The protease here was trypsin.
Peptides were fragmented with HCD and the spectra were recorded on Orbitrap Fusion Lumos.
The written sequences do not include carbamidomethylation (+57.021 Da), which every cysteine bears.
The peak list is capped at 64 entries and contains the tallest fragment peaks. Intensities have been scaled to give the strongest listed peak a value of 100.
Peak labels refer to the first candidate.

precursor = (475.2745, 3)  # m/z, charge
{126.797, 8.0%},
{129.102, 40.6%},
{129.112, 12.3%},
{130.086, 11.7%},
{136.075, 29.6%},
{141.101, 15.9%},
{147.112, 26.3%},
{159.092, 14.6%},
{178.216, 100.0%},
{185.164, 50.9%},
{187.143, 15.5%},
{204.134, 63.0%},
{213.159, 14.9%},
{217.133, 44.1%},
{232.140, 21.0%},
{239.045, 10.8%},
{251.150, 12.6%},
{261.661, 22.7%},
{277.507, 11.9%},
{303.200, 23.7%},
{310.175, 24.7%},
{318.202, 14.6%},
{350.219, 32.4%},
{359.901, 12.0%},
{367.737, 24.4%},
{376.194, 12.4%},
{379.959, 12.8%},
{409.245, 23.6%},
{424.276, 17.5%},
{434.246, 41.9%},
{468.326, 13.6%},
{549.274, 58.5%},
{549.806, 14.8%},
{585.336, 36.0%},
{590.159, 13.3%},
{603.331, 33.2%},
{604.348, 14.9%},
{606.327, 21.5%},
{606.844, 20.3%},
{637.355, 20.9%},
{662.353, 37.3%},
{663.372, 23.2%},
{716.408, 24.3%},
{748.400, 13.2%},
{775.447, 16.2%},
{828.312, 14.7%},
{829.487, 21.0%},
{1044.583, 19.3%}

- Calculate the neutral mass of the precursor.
  1422.802 Da, found by subtracting 1.00728 from the m/z and multiplying the difference by 3.

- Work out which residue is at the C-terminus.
  It is lysine (K).

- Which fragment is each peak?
    204.134 y2
  549.274 y5
  185.164 a2
  434.246 y4
  129.102 y1-H2O
  662.353 y6
  350.219 b3
  147.112 y1
  303.200 y3
  606.327 y10++
  775.447 y7
  213.159 b2
  130.086 y1-NH3

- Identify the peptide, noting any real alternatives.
  1. VIHGK(gg)LLDMVGK | 99%

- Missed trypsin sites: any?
  Missed cleavages: none.